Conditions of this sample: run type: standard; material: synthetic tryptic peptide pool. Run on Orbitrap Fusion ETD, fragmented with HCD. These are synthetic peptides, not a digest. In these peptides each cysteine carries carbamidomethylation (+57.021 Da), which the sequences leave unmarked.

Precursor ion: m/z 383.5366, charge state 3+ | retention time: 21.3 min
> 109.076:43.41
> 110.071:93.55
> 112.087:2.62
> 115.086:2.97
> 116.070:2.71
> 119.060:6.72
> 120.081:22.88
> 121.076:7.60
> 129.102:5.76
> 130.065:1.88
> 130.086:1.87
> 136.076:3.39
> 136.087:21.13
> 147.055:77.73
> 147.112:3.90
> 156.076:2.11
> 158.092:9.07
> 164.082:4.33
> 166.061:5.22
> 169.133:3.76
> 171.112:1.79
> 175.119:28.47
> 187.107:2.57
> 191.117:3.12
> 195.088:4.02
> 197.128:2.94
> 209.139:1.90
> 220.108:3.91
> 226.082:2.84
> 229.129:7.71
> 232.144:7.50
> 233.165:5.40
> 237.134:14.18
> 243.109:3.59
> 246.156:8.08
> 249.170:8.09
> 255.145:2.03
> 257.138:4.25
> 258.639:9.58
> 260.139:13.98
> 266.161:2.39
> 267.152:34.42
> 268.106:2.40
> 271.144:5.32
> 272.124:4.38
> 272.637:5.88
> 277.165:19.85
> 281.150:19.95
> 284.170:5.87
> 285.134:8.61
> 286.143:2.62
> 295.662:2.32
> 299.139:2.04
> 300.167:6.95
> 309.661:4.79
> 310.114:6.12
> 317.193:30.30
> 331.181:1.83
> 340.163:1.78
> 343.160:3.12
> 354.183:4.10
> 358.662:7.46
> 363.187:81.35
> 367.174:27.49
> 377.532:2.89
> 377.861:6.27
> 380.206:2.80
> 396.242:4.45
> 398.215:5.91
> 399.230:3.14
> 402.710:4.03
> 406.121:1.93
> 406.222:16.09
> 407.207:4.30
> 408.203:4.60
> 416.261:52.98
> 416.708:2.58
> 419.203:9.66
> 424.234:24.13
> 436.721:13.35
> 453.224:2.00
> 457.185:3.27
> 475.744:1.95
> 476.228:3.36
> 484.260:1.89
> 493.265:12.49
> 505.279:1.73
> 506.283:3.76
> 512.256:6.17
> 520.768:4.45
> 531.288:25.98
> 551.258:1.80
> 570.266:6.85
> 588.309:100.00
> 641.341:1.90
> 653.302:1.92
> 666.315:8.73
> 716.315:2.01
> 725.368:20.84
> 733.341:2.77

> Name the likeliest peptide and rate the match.
* [Delta:H(2)C(2)]-HLFHGDVAAR, high

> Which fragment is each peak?
588.309  y6+
110.071  imm(H)
363.187  y7++
416.261  y4+
317.193  y3+
175.119  y1+
367.174  b6++
531.288  y5+
424.234  b3+
120.081  imm(F)
136.087  a1+
725.368  y7+
281.150  b4++
277.165  b2+
406.222  b3-H2O+
436.721  y8++
493.265  y9++
158.092  y1-NH3+
285.134  int. FH
249.170  a2+
246.156  y2+
229.129  y2-NH3+
300.167  y3-NH3+
377.861  parent-NH3+++
310.114  int. HGD
398.215  int. LFH
309.661  b5++
396.242  a3+
272.124  int. GDV
164.082  b1+
257.138  int. FH-CO
354.183  y7-H2O++
195.088  int. HG
457.185  int. FHGD
399.230  y4-NH3+
343.160  int. GDVA
377.532  parent-H2O+++
733.341  b6+
112.087  imm(R-NH3)
286.143  y6-NH3++
416.708  b7++
484.260  y9-H2O++
171.112  int. VA

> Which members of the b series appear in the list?
b1, b2, b3, b4, b5, b6 and b7.

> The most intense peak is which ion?
For m/z 588.309, the assignment is y6+: the last 6 residues (GDVAAR), charge 1+.

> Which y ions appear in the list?
y1, y2, y3, y4, y5, y6, y7, y8 and y9.

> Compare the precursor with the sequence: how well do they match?
That is an error of -0.6 ppm, since the calculated m/z is 383.5368.